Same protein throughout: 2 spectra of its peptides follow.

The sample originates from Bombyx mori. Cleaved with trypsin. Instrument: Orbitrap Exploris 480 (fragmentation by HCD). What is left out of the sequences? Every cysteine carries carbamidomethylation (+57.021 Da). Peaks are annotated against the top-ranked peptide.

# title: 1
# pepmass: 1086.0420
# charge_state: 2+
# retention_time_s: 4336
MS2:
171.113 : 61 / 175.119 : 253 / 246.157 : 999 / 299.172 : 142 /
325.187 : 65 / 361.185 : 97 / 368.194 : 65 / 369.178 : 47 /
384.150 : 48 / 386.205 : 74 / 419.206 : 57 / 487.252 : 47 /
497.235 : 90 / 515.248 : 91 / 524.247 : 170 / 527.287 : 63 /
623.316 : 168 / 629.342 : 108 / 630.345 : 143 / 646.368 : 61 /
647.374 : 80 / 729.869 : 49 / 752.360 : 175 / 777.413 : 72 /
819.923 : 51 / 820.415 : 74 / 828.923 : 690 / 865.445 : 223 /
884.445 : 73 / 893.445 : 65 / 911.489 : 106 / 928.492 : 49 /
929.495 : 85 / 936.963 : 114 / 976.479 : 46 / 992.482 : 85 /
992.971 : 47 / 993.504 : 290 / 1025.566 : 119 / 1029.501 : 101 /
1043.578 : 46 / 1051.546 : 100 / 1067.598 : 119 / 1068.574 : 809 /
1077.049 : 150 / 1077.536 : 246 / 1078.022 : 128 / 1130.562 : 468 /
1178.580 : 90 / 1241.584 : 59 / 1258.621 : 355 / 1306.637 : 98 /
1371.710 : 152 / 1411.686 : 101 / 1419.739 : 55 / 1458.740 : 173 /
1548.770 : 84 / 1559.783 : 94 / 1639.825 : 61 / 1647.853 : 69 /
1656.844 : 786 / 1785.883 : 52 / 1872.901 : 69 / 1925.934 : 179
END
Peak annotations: 175.119 y1, 246.157 y2, 361.185 y3, 524.247 y4, 623.316 y5, 752.360 y6, 865.445 y7, 993.504 y8, 1130.562 y9, 1258.621 y10, 1371.710 y11, 1458.740 y12, 729.869 y12++, 1559.783 y13, 1656.844 y14, 828.923 y14++, 1785.883 y15, 893.445 y15++, 1872.901 y16, 936.963 y16++, 1029.501 y18++, 171.113 b2, 299.172 b3, 386.205 b4, 515.248 b5, 1178.580 b11, 1306.637 b12, 1419.739 b13, 1548.770 b14, 1647.853 b15, 1925.934 b17, 976.479 y8-NH3, 1241.584 y10-NH3, 1639.825 y14-NH3, 819.923 y14-H2O++, 820.415 y14-NH3++, 884.445 y15-H2O++, 992.482 y17-NH3++, 368.194 b4-H2O, 369.178 b4-NH3, 497.235 b5-H2O, 487.252 a5, 1077.536 parent-NH3++, 527.287 internal PTSLQ
First choice: LGQSEPTSLQHQLEVYDAR
How sure: 99%

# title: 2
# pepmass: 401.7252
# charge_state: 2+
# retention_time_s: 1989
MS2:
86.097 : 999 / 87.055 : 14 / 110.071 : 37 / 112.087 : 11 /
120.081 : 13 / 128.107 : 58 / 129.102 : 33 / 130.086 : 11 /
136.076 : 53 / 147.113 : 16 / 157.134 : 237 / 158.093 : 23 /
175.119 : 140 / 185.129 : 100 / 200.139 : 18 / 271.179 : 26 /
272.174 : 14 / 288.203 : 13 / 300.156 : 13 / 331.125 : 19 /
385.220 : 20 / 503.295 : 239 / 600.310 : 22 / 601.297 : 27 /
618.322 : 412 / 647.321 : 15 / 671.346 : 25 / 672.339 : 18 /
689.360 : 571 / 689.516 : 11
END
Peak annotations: 175.119 y1, 288.203 y2, 503.295 y4, 618.322 y5, 689.360 y6, 185.129 b2, 300.156 b3, 158.093 y1-NH3, 271.179 y2-NH3, 385.220 y3-NH3, 600.310 y5-H2O, 601.297 y5-NH3, 671.346 y6-H2O, 672.339 y6-NH3, 157.134 a2, 331.125 internal DTN, 86.097 immonium L/I, 87.055 immonium N, 112.087 immonium R-NH3
First choice: IADTNLR
How sure: 99%

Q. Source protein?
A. transketolase (692848, Q2F645).

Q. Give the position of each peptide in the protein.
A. LGQSEPTSLQHQLEVYDAR (184-202), IADTNLR (328-334).

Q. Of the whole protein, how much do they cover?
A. 26 of its 622 residues (4%).